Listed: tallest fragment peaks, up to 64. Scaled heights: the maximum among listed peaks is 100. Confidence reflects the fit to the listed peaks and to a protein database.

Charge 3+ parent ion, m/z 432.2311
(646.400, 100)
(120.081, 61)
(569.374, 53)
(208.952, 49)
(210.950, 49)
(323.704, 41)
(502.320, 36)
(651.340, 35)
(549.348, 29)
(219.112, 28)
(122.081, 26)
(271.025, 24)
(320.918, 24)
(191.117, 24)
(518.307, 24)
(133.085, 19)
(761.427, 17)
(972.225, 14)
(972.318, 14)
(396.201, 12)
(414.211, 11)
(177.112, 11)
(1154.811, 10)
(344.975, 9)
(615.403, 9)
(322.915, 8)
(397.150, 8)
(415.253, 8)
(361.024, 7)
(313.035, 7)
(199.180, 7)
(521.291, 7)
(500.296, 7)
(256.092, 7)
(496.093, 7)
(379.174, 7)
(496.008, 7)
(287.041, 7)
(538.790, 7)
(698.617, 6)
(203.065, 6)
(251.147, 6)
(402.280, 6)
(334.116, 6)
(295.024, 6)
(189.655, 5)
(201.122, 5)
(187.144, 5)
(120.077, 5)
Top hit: FASDLDPFVRK
How sure: firm, 99%
Mods: none
Molecular formula: C60H91N15O17
Precursor mass error: -0.2 ppm
Intensity explained: 36%
Bonds covered: 5 of 10
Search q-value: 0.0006
Protein match: Beta adaptin (SS50377_16525, V6LGQ5)
Protein positions: 123-133
Residues whose order the peaks leave open: F1-A2, S3-L5, V9-K11
Fragment assignments:
m/z 646.400: y5
m/z 120.081: immonium F
m/z 323.704: y5++
m/z 549.348: y4
m/z 219.112: b2
m/z 191.117: a2
m/z 761.427: y6
m/z 500.296: int PFVR
m/z 538.790: y9++
m/z 402.280: y3

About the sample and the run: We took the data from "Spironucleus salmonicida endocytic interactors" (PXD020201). The biological source of the sample is Spironucleus salmonicida. Native anti-HA co-immunoprecipitation from wild-type and HA-CHC transgenic S. salmonicida trophozoites without cross-linking; SDS-PAGE, Instant blue staining, in-gel trypsin digestion; label-free LC-MS/MS on Orbitrap Fusion Lumos; Scaffold spectral-count filtering. Conditions of this sample: extract: native anti-HA co-immunoprecipitation eluate. Protease for the digest: trypsin. The spectra were recorded on Orbitrap Fusion Lumos.